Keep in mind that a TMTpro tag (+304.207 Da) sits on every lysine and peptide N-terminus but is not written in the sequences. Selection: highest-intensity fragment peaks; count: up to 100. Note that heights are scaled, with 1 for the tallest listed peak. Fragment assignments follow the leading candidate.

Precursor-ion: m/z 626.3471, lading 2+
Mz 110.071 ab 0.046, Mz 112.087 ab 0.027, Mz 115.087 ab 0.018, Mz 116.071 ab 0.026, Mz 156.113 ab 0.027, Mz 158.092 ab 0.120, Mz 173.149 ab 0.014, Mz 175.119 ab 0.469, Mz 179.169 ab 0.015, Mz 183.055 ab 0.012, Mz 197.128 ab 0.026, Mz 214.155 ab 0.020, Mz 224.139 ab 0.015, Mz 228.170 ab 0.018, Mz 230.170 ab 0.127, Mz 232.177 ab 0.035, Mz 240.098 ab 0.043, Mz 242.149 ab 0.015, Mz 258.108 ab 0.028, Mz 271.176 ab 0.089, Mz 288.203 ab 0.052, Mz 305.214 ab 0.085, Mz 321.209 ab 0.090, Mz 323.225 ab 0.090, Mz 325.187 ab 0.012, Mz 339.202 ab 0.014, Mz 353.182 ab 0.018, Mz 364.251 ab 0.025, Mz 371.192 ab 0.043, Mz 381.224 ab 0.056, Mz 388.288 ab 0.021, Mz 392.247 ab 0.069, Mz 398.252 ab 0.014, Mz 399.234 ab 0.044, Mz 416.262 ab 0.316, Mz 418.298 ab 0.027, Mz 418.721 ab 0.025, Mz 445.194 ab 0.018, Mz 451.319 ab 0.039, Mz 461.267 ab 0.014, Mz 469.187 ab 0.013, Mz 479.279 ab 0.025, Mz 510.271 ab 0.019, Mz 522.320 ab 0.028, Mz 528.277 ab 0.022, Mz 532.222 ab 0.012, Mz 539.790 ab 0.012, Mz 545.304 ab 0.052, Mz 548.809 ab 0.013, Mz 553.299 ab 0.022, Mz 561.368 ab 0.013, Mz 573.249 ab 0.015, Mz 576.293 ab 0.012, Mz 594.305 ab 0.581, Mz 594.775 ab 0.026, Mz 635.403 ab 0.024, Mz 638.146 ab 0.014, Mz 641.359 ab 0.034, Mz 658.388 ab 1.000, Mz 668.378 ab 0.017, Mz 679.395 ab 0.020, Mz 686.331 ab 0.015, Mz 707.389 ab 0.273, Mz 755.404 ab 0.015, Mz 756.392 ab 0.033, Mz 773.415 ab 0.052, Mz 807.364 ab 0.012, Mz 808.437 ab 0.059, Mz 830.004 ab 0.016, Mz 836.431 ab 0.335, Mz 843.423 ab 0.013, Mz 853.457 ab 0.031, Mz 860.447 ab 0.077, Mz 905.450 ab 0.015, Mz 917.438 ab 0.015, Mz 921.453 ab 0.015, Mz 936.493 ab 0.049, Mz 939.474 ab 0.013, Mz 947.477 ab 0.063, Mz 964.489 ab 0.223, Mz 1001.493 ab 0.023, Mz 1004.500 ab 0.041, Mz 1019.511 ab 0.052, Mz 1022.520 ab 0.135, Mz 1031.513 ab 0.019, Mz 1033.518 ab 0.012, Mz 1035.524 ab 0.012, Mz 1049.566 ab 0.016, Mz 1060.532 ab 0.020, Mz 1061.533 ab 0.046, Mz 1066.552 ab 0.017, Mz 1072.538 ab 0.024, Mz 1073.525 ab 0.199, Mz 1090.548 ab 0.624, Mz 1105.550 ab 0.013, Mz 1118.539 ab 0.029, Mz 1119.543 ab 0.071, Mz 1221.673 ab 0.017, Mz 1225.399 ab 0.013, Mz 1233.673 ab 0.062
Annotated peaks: y5 at 658.388 | b3 at 594.305 | y1 at 175.119 | b5 at 836.431 | y3 at 416.262 | b4 at 707.389 | b6 at 964.489 | y1-NH3 at 158.092 | y2-NH3 at 271.176 | tag ion at 305.214 | y7 at 860.447 | b1 at 392.247 | a5 at 808.437 | y6 at 773.415 | y2 at 288.203 | y4 at 545.304 | a6 at 936.493 | y3-NH3 at 399.234 | int(LEQ) at 371.192 | int(EQ-H2O) at 240.098 | y5-NH3 at 641.359 | y6-NH3 at 756.392 | int(EQ) at 258.108 | imm R-NH3 at 112.087 | a1 at 364.251 | b2 at 479.279 | y4-NH3 at 528.277 | int(QL-CO) at 214.155 | a4 at 679.395 | int(LEQ-H2O) at 353.182 | int(SDLE) at 445.194 | int(QL) at 242.149 | y6-H2O at 755.404 | b2-H2O at 461.267 | y3-H2O at 398.252 | y7-NH3 at 843.423 | b3-H2O at 576.293
Possible peptides: {"SSDLEQLR": "firm"}
Formula: C46[13C]7H91N13[15N]2O19
Taxon: Mus musculus
Precursor neutral mass: 1250.680 Da
Residues whose order the peaks leave open: none

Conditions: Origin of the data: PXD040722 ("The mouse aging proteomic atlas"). organism=Mus musculus. Recorded for this sample: strain: C57BL/6J; genotype: wild type; mixed in run: ages 6, 15, 24 and 30 months. Peptides were generated by digestion with trypsin. Spectra were acquired on Orbitrap Fusion Lumos.